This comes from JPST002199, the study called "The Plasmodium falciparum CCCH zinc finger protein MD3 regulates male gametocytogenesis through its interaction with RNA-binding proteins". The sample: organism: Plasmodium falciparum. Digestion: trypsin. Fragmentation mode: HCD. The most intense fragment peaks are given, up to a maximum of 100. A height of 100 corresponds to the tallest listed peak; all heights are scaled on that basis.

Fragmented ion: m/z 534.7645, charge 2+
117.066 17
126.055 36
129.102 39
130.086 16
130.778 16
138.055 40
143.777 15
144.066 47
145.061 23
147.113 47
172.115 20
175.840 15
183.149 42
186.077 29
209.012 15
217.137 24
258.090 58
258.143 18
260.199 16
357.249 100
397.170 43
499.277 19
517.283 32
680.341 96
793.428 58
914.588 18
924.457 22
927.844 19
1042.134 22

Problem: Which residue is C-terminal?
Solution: That is lysine (K).

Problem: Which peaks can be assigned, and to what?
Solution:
ion	m/z
y1 +K	147.113
y2 +I	260.199
y3 +P	357.249
y4 +C[Carbamidomethyl]	517.283
y5 +Y	680.341
y6 +L	793.428
y7 +M	924.457
b2 +GS	145.061
y1-H2O	129.102
y1-NH3	130.086
b3-H2O	258.090
a2	117.066

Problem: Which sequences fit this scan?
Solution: {"GSMLYC[Carbamidomethyl]PIK": "99%"}

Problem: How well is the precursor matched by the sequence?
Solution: The theoretical m/z is 534.7645, which gives an error of +0.1 ppm.